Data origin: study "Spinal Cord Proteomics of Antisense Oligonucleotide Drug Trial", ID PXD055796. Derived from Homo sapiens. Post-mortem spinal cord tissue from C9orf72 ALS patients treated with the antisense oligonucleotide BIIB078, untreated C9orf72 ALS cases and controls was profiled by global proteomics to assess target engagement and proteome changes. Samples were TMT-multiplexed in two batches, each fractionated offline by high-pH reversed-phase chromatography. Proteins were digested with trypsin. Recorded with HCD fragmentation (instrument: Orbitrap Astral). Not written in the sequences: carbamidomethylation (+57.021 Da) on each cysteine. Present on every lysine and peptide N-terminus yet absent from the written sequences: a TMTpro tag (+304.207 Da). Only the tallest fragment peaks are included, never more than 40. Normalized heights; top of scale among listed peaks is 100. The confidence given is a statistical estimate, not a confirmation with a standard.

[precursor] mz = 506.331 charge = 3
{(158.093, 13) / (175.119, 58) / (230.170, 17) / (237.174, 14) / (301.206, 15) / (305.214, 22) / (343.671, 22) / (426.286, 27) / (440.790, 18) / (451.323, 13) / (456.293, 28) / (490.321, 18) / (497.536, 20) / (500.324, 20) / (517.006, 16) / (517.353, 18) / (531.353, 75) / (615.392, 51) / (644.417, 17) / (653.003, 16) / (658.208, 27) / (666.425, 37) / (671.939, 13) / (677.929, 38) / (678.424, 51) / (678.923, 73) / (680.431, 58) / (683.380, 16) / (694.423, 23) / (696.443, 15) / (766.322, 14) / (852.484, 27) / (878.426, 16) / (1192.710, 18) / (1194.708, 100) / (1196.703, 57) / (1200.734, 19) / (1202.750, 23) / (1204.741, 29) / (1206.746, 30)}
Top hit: NKPIPALR
Confidence: probable
Modified residues: only the fixed ones | Formula: C57[13C]14H123N15[15N]4O16 | Calculated mass: 1515.9746 Da | Share of listed intensity explained: 29% | Protein match: La-related protein 7 (LARP7, Q4G0J3) | Protein positions: 206-213 | Organism: Homo sapiens | Residues whose order the peaks leave open: N1-K2, P3-I4, P5-A6
Labelled peaks: 158.093 y_1-NH3; 175.119 y_1; 305.214 cleaved tag; 426.286 b_2++; 456.293 y_4; 500.324 parent-H2O+++; 531.353 b_4++; 615.392 b_6++; 666.425 y_6; 671.939 b_7++